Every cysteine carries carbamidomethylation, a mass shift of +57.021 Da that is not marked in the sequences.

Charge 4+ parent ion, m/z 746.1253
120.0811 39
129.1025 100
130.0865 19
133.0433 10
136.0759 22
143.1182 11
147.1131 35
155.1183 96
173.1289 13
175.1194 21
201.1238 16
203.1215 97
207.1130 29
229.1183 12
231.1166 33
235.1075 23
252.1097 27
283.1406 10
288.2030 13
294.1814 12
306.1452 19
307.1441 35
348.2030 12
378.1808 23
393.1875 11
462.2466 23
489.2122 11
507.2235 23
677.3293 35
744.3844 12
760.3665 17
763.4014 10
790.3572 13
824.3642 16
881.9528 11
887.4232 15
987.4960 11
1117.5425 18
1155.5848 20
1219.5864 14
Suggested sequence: VMAGIKECIDLAPLHNPANIM[+15.9949]GIEACK [90%]
Modifications: oxidation on M21 | Calculated mass: 2980.4643 Da | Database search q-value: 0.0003 | Source protein: Acetate kinase (ackA, Q73P66) | Residues: 109-135 | Neutral mass: 2980.472 Da | Residues whose order the peaks leave open: V1-M2, A3-D10, L11-N16, P17-I20, G22-I23
Peak assignments: 129.1025 y1-H2O; 203.1215 a2; 147.1131 y1; 677.3293 y6; 307.1441 y2; 231.1166 b2; 378.1808 y3; 507.2235 y4; 462.2466 int. PLHN; 1155.5848 y11-CH4SO; 130.0865 y1-NH3; 1117.5425 b10; 760.3665 y7-CH4SO; 824.3642 y7; 1219.5864 y11; 348.2030 int. PLH; 987.4960 y9-CH4SO; 489.2122 y4-H2O; 881.9528 b16^2; 283.1406 int. NPA; 133.0433 Imm-C(cam)

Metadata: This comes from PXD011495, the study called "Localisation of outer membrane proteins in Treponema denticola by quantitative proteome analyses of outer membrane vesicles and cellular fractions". The sample was prepared from Treponema denticola ATCC 35405. Conditions of this sample: strain: ATCC 35405. The proteins underwent trypsin digestion. These are HCD spectra acquired on Q Exactive.